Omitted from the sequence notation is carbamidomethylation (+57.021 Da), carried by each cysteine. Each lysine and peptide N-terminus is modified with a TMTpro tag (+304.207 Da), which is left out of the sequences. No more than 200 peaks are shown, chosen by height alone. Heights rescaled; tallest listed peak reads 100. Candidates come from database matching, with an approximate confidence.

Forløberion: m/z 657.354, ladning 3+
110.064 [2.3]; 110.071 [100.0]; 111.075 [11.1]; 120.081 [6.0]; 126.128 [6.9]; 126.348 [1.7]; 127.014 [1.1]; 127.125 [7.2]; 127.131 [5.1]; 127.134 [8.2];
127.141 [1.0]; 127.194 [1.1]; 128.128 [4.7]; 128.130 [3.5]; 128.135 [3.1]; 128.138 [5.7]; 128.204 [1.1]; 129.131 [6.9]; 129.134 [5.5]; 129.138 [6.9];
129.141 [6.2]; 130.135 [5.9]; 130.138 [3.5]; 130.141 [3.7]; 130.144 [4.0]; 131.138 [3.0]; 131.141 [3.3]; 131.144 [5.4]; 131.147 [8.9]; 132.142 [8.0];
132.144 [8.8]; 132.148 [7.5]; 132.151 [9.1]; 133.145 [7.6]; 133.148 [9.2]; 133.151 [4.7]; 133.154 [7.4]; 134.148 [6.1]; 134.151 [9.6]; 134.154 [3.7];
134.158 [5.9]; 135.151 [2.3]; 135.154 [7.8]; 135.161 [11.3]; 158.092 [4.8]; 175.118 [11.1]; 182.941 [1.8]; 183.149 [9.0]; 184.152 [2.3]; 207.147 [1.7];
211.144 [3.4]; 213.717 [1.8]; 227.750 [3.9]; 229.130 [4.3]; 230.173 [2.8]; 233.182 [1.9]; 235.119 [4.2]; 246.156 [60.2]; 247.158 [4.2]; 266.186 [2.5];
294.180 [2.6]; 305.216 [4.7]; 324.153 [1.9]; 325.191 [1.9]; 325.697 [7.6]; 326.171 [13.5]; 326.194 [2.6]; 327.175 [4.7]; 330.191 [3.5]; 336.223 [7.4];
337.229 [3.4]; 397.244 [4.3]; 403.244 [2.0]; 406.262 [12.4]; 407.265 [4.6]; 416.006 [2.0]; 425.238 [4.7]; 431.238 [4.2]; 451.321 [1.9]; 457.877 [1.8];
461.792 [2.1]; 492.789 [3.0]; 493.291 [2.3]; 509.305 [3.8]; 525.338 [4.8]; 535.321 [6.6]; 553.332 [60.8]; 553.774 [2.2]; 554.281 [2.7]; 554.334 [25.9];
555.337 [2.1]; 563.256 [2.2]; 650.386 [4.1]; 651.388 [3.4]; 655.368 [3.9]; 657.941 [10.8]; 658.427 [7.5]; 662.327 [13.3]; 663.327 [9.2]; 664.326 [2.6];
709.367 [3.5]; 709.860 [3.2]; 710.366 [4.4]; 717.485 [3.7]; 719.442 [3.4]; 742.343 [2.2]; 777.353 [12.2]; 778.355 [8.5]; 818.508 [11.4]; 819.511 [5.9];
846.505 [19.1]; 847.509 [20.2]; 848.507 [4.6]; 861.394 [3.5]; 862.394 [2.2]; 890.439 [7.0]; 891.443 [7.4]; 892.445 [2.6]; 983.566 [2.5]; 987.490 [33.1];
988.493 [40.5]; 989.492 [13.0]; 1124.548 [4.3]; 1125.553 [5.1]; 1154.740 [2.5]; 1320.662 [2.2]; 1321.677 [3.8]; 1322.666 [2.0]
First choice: TFPPVHPLDVMADAR (0.99)
Calculated mass: 1969.0416 Da | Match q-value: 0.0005 | Taxon: Homo sapiens | Order not fixed by the main ion series: P4-V5, M11-D13
Fragment matches: 110.07 imm. H; 111.08 imm. H 13C; 120.08 imm. F; 126.13 reporter; 127.13 reporter; 127.13 reporter; 127.13 reporter; 128.13 reporter; 128.13 reporter; 128.14 reporter; 128.14 reporter; 129.13 reporter; 129.13 reporter; 129.14 reporter; 129.14 reporter; 130.14 reporter; 130.14 reporter; 130.14 reporter; 130.14 reporter; 131.14 reporter; 131.14 reporter; 131.14 reporter; 131.15 reporter; 132.14 reporter; 132.14 reporter; 132.15 reporter; 132.15 reporter; 133.15 reporter; 133.15 reporter; 133.15 reporter; 133.15 reporter; 134.15 reporter; 134.15 reporter; 134.15 reporter; 134.16 reporter; 135.15 reporter; 135.15 reporter; 135.16 reporter; 158.09 y1-NH3; 175.12 y1; 183.15 int. PL-CO; 184.15 int. PL-CO 13C; 211.14 int. PL; 229.13 y2-NH3; 235.12 int. HP; 246.16 y2; 247.16 y2 13C; 294.18 int. PPV; 305.22 intact tag; 326.17 int. PLD; 327.18 int. PLD 13C; 406.26 b1; 407.27 b1 13C; 425.24 int. PLDV; 431.24 int. PPVH; 525.34 a2; 535.32 b2-H2O; 553.33 b2; 553.77 y10-H2O^2; 554.33 b2 13C; 555.34 b2 13C2; 563.26 y5; 650.39 b3; 651.39 b3 13C; 662.33 y6; 663.33 y6 13C; 664.33 y6 13C2; 709.37 y13^2; 777.35 y7; 778.36 y7 13C; 818.51 a5; 819.51 a5 13C; 846.51 b5; 847.51 b5 13C; 848.51 b5 13C2; 890.44 y8; 891.44 y8 13C; 892.45 y8 13C2; 983.57 b6; 987.49 y9; 988.49 y9 13C; 989.49 y9 13C2; 1124.55 y10; 1125.55 y10 13C; 1320.66 y12

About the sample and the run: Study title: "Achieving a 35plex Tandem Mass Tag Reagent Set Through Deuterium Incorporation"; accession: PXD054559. The sample was obtained from Homo sapiens. Proteolytic enzyme: trypsin. Fragmented using HCD.